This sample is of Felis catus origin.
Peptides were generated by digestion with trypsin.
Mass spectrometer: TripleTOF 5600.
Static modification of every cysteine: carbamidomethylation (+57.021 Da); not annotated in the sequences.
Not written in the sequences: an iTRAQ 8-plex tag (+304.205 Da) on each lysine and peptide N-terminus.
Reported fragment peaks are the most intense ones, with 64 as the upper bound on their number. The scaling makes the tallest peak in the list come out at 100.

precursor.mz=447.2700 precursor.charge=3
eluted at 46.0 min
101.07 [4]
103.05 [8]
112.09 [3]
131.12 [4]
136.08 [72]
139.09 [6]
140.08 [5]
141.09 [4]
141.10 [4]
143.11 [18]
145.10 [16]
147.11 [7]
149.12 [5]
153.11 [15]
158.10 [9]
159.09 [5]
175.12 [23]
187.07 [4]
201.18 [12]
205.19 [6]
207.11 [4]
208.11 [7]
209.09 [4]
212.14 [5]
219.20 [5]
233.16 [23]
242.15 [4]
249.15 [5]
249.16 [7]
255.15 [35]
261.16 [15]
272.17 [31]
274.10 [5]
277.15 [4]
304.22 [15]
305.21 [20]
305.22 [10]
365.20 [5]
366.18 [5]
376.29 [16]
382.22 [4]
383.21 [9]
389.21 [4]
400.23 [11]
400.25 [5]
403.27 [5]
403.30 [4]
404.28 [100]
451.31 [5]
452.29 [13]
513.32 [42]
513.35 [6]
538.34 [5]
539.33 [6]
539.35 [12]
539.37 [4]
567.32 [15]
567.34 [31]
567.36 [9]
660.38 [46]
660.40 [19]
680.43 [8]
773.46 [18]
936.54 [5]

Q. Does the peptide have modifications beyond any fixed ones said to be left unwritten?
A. No, there is none to report.

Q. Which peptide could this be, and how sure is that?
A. VYLFLQPR
Est. probability: 0.99
Alternative assignments: none found

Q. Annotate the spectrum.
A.
| m/z | ion |
|---|---|
| 175.12 | y1 |
| 272.17 | y2 |
| 400.23 | y3 |
| 513.32 | y4 |
| 660.38 | y5 |
| 773.46 | y6 |
| 936.54 | y7 |
| 404.28 | b1 |
| 567.34 | b2 |
| 680.43 | b3 |
| 158.10 | y1-17 |
| 255.15 | y2-17 |
| 382.22 | y3-18 |
| 383.21 | y3-17 |
| 376.29 | a1 |
| 539.35 | a2 |
| 242.15 | internal-LQ |
| 101.07 | Q immonium |
| 112.09 | R-17 immonium |
| 136.08 | Y immonium |

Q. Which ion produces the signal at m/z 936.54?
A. It is y7 at m/z 936.54: the last 7 residues (YLFLQPR), charge 1+.

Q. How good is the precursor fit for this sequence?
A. The error is -6.3 ppm, given a calculated m/z of 447.2728.

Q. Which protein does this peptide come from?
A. Integrin subunit alpha 2b (ITGA2B, A0ABI7ZM89), residues 408 to 415.

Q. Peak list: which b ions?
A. b1, b2 and b3.